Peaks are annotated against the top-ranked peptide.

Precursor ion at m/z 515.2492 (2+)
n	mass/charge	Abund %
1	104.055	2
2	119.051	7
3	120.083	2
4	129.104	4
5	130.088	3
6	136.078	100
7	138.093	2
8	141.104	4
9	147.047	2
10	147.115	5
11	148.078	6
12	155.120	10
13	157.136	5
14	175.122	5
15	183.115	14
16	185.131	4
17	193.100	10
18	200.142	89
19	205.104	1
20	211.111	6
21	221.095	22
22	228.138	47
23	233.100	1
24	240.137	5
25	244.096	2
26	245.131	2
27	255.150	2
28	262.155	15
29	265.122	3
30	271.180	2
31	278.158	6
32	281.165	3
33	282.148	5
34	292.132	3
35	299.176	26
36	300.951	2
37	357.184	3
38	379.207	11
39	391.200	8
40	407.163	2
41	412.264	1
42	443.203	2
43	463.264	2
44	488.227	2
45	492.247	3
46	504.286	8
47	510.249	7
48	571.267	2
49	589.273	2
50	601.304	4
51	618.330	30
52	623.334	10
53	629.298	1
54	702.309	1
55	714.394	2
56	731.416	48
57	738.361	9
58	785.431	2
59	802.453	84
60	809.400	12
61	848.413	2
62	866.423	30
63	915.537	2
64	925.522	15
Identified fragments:
- 136.078: Y immonium
- 866.423: y8
- 221.095: b2
- 809.400: y7
- 379.207: y3
- 193.100: a2
- 623.334: y5
- 738.361: y6
- 510.249: y4
- 278.158: y2
- 147.115: y1
- 129.104: y1-H2O
- 130.088: y1-NH3
- 357.184: int. GADL
- 292.132: b3
- 244.096: int. GAD
- 407.163: b4
- 848.413: y8-H2O
- 104.055: M immonium
Best hit: YGADLMTMK - very strong, 99%
Mods: none | Formula: C44H72N10O14S2 | Precursor mass error: +16.3 ppm | Share of listed intensity explained: 33% | Bonds covered: 8 of 8 | Protein: Proline--tRNA ligase (proS, A0A2X0R1A9) | Residues: 89-97 | Residues whose order the peaks leave open: none
Looks chimeric with: NLALNIESR [z=2] - y1 175.122, b2 228.138, y2 262.155, b3 299.176, y3 391.200, b4 412.264, y4 504.286, y5 618.330, y6 731.416, y7 802.453, y8 915.537

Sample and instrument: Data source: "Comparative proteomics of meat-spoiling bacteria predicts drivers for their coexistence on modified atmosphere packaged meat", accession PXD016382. Experimental condition: material: bacterial cells; medium: meat simulation medium; time: exponential growth phase. enzyme=trypsin. Run on Q Exactive HF-X, fragmented with HCD.